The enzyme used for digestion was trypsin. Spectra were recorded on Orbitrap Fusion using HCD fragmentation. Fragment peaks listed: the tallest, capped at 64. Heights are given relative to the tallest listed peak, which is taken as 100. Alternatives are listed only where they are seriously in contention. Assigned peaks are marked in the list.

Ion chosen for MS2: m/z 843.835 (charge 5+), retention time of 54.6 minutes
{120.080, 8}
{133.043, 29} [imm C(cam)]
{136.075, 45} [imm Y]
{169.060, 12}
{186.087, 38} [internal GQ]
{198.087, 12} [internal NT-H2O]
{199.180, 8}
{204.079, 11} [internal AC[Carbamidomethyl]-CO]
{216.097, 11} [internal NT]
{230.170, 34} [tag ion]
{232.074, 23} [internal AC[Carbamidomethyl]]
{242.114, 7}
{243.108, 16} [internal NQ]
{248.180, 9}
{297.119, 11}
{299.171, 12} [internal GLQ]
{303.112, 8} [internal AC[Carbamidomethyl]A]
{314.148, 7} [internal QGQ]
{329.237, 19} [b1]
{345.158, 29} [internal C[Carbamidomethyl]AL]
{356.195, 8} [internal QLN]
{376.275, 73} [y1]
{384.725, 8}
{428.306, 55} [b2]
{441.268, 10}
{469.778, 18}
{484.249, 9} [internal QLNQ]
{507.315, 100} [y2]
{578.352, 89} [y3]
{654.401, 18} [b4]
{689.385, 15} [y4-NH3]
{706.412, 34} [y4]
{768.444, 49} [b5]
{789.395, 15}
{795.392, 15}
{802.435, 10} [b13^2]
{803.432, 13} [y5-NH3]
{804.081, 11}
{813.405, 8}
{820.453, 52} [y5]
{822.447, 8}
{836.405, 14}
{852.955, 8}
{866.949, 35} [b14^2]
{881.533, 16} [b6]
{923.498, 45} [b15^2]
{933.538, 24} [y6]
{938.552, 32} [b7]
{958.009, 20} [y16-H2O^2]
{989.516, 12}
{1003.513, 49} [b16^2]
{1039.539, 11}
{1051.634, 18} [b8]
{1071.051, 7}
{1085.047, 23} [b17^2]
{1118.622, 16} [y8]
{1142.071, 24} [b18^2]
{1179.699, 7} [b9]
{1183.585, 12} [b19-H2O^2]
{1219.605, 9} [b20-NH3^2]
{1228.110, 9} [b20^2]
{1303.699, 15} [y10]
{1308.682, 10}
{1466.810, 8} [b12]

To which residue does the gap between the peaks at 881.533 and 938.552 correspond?
The gap equals 57.019 and corresponds to glycine (G), which has a residue mass of 57.021.

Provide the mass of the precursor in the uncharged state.
4214.139 Da, from (m/z − 1.00728) × 5.

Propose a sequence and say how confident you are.
[TMT6plex]-VVPENLGLQEGTHELC[Carbamidomethyl]YNTAC[Carbamidomethyl]ALIGQGQLNQAMK[TMT6plex]
P(correct): 0.99

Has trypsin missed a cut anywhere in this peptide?
No site was missed.